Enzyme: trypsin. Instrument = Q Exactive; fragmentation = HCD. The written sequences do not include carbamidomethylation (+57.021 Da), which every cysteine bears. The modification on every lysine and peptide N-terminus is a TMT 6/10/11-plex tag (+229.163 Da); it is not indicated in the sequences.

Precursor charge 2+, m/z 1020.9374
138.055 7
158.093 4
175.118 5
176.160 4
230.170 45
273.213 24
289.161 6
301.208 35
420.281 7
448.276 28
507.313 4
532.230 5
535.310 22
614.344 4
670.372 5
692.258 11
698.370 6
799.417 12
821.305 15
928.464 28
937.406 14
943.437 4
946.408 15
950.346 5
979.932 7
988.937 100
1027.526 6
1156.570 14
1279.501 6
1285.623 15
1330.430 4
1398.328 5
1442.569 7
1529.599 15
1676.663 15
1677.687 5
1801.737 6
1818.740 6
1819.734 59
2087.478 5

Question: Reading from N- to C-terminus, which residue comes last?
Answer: That is arginine (R).

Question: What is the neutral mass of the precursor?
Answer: In daltons, 2039.860, from (m/z − 1.00728) × 2.

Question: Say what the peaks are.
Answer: 175.118 (y1 +R); 301.208 (b1 +A); 448.276 (b2 +F); 535.310 (b3 +S); 698.370 (b4 +Y); 799.417 (b5 +T); 928.464 (b6 +E); 1027.526 (b7 +V); 1156.570 (b8 +E); 1285.623 (b9 +E); 158.093 (y1-NH3); 532.230 (y5-CH4SO); 692.258 (y6-CH4SO); 821.305 (y7-CH4SO); 950.346 (y8-CH4SO); 1279.501 (y11-CH4SO); 1442.569 (y12-CH4SO); 1529.599 (y13-CH4SO); 1676.663 (y14-CH4SO); 273.213 (a1); 420.281 (a2); 507.313 (a3); 670.372 (a4); 988.937 (parent-CH4SO^2+); 230.170 (whole tag)

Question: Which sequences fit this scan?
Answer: AFSYTEVEECGCM[Oxidation]GR, near certain

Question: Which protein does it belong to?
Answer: Mucin-5AC (MUC5AC, P98088), residues 5603 to 5617.

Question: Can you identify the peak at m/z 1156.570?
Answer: The m/z 1156.570 peak is b8, meaning the first 8 residues (AFSYTEVE), charge 1+.

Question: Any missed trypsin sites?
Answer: The peptide contains none.

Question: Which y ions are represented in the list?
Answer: y1.